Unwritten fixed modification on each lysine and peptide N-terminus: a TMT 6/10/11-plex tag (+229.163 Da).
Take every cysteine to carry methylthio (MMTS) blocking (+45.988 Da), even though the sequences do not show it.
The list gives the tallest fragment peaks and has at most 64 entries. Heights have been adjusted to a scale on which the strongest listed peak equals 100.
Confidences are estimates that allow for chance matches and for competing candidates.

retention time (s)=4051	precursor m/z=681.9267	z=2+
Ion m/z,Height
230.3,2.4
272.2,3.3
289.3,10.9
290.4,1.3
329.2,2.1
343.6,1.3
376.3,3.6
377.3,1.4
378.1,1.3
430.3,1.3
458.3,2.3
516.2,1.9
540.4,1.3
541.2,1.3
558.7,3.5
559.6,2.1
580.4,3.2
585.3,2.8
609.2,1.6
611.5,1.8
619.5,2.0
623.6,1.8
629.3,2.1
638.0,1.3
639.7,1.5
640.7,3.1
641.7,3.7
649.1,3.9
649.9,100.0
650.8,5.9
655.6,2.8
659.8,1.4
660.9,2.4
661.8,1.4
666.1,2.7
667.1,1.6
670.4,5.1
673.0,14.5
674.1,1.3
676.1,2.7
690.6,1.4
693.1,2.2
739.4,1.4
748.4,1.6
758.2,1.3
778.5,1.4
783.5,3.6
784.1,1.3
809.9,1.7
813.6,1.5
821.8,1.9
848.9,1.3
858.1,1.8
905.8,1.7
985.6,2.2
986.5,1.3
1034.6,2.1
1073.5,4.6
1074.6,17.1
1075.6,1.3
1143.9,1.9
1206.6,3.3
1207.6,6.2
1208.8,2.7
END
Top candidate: VEVLLGM[+15.9949]K
P(correct): 90%
PTMs: oxidation on M7 | Monoisotopic mass: 1361.8358 Da | Precursor mass error: +2.2 ppm | Intensity explained: 13% | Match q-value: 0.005 | Protein: Thrombospondin type-1 domain-containing protein 7A (THSD7A, Q9UPZ6) | Location: 979-986 | Organism: Homo sapiens | Residues the ladder does not order: V3-L4, G6-M7
Matched peaks:
329.2: b1
376.3: y1
458.3: b2
580.4: y3
670.4: b4
673.0: precursor-H2O++
783.5: b5
1034.6: y7

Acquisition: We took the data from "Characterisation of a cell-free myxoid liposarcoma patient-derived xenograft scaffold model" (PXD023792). The sample derives from Homo sapiens. Recorded for this sample: material: decellularised tumour scaffold; clinical group: myxoid liposarcoma. Proteins were proteolysed with trypsin. How were the spectra acquired? On Orbitrap Fusion, using CID. MS2 resolution: low (0.5 m/z tolerance).